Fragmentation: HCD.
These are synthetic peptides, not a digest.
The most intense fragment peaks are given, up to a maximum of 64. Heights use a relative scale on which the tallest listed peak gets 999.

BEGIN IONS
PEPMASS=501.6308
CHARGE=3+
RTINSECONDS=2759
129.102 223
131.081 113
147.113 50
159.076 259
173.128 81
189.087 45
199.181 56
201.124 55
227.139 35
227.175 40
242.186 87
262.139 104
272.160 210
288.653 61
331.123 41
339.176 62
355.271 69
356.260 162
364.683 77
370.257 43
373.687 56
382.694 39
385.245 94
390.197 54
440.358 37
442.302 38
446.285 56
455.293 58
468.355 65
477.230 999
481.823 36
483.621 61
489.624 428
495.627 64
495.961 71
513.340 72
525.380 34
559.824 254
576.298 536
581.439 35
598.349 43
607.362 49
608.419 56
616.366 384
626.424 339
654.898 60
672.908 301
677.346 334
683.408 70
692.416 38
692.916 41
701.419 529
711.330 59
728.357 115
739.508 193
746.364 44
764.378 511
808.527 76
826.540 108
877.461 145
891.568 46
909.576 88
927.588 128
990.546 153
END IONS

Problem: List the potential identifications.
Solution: TGLLKLLSTVSQDK (very high, 99%)

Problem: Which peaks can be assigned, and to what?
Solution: 129.102 -> y1-H2O, 131.081 -> a2, 147.113 -> y1, 159.076 -> b2, 173.128 -> LS-CO internal, 189.087 -> ST internal, 199.181 -> LL-CO internal, 201.124 -> LS internal, 227.175 -> LL internal, 242.186 -> LK internal, 262.139 -> y2, 272.160 -> b3, 288.653 -> y5²⁺, 331.123 -> SQD internal, 339.176 -> y6²⁺, 355.271 -> LLK internal, 370.257 -> b7²⁺, 373.687 -> y7-H2O²⁺, 382.694 -> y7²⁺, 385.245 -> b4, 390.197 -> y3, 442.302 -> KLLS internal, 455.293 -> b9-H2O²⁺, 468.355 -> LLKL internal, 477.230 -> y4, 495.627 -> p-H2O³⁺, 495.961 -> p-H2O³⁺ M+1, 513.340 -> b5, 559.824 -> y10²⁺, 576.298 -> y5, 607.362 -> y11-H2O²⁺, 616.366 -> y11²⁺, 626.424 -> b6, 672.908 -> y12²⁺, 677.346 -> y6, 692.416 -> y13-H2O²⁺, 692.916 -> y13-H2O²⁺ M+1, 701.419 -> y13²⁺, 739.508 -> b7, 746.364 -> y7-H2O, 764.378 -> y7, 808.527 -> b8-H2O, 826.540 -> b8, 877.461 -> y8, 909.576 -> b9-H2O, 927.588 -> b9, 990.546 -> y9

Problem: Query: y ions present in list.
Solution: y1, y2, y3, y4, y5, y6, y7, y8, y9, y10, y11, y12 and y13.

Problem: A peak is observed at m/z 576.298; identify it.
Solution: m/z 576.298 is labelled y5, which refers to the last 5 residues (VSQDK), charge 1+.